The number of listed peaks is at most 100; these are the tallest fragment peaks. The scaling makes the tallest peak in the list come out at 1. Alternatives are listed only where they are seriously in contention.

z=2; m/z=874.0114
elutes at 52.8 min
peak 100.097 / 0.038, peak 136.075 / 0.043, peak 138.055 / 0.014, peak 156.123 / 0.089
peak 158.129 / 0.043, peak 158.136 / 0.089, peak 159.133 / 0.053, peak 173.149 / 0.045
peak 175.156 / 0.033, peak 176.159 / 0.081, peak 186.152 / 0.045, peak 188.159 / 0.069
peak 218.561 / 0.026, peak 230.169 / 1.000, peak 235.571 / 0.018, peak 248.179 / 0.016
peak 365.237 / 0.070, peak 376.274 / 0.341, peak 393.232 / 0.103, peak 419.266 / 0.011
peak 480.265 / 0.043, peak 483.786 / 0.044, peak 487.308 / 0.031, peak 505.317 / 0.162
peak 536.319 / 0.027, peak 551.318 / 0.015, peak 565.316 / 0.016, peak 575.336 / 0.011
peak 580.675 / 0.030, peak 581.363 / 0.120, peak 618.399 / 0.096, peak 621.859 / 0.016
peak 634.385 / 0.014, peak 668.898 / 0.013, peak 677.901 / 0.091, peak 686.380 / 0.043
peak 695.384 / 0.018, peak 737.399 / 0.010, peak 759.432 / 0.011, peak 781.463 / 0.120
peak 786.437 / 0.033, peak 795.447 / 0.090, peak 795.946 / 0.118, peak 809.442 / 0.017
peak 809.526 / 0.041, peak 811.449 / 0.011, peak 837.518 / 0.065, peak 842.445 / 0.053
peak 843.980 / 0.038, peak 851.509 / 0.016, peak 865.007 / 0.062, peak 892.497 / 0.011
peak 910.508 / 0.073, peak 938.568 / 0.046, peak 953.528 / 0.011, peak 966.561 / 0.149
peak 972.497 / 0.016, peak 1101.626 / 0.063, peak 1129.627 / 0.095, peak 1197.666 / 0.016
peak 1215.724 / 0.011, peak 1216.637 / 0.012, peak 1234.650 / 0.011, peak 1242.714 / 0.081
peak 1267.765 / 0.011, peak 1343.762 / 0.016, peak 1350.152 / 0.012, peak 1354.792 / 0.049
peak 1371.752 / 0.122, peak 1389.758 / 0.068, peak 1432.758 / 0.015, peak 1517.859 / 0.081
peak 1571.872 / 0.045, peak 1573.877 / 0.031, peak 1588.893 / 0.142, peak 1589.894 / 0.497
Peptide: (+229.16)-YSK(+229.16)EYIEK(+229.16), high, 99%
PTMs: a TMT 6/10/11-plex tag on the N-terminus, a TMT 6/10/11-plex tag on K3 and a TMT 6/10/11-plex tag on K8
Formula: C73[13C]12H134N13[15N]3O22
Calculated mass: 1746.0172 Da
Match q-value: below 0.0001
Organism: Mus musculus
Measured neutral mass: 1746.008 Da
Residues whose order the peaks leave open: none
Labelled peaks:
m/z 376.274: y(1)
m/z 505.317: y(2)
m/z 618.399: y(3)
m/z 781.463: y(4)
m/z 910.508: y(5)
m/z 1267.765: y(6)
m/z 634.385: y(6)²⁺
m/z 1354.792: y(7)
m/z 677.901: y(7)²⁺
m/z 393.232: b(1)
m/z 480.265: b(2)
m/z 837.518: b(3)
m/z 966.561: b(4)
m/z 483.786: b(4)²⁺
m/z 1129.627: b(5)
m/z 565.316: b(5)²⁺
m/z 1242.714: b(6)
m/z 621.859: b(6)²⁺
m/z 1371.752: b(7)
m/z 686.380: b(7)²⁺
m/z 487.308: y(2)-H2O
m/z 892.497: y(5)-H2O
m/z 668.898: y(7)-H2O²⁺
m/z 365.237: a(1)
m/z 809.526: a(3)
m/z 938.568: a(4)
m/z 1101.626: a(5)
m/z 1343.762: a(7)
m/z 865.007: parent-H2O²⁺
m/z 737.399: internal SK(+229.16)EY
m/z 136.075: imm Y
m/z 230.169: cleaved tag

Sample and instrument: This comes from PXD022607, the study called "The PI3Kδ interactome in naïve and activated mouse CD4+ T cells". Species sampled: Mus musculus. Recorded for this sample: material: CD4+ T cell blasts; extract: streptavidin affinity purification; mixed: p110δ-AviTag vs control pull-down, unstimulated vs TCR-stimulated. Protein cleavage by trypsin. The instrument in this experiment was Q Exactive Plus; ions were fragmented by HCD.